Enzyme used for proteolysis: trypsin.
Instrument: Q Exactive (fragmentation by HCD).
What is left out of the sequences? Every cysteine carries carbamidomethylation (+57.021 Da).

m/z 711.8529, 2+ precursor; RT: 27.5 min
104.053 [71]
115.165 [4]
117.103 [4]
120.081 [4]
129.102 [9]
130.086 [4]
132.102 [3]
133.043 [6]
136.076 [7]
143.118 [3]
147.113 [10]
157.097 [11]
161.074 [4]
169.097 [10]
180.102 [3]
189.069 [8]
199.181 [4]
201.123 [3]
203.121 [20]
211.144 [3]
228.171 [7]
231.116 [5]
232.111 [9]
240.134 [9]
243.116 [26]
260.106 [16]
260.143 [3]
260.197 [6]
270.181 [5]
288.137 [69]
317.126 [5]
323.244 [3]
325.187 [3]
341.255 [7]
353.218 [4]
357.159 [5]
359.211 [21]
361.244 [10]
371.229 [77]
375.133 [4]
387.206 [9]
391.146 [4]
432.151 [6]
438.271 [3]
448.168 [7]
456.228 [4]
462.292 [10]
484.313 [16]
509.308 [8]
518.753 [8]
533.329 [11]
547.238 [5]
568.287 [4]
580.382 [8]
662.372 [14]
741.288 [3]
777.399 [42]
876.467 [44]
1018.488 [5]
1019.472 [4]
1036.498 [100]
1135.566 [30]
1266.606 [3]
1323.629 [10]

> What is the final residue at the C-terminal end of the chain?
Lysine, symbol K.

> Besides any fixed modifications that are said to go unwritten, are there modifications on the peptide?
No modifications to list.

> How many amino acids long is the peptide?
Length: 13 residues.

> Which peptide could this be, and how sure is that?
VGMVCVDEATTLK - high, 99%

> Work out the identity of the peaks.
104.05 -> immonium M, 129.10 -> a2, 130.09 -> y1-17, 133.04 -> immonium C(cam), 147.11 -> y1, 157.10 -> b2, 161.07 -> internal-GM-28, 189.07 -> internal-GM, 203.12 -> internal-MV-28, 231.12 -> internal-MV, 232.11 -> internal-VC-28, 260.11 -> internal-VC, 260.14 -> a3, 260.20 -> y2, 288.14 -> b3, 359.21 -> a4, 361.24 -> y3, 375.13 -> internal-CVD, 387.21 -> b4, 391.15 -> internal-MVC, 448.17 -> internal-GMVC, 462.29 -> y4, 518.75 -> y9(2+), 533.33 -> y5, 547.24 -> b5, 568.29 -> y10(2+), 662.37 -> y6, 777.40 -> y7, 876.47 -> y8, 1018.49 -> y9-18, 1019.47 -> y9-17, 1036.50 -> y9, 1135.57 -> y10, 1266.61 -> y11, 1323.63 -> y12

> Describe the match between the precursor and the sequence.
Error in ppm: +1.3 (calculated m/z 711.8520).

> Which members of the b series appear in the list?
b2, b3, b4 and b5.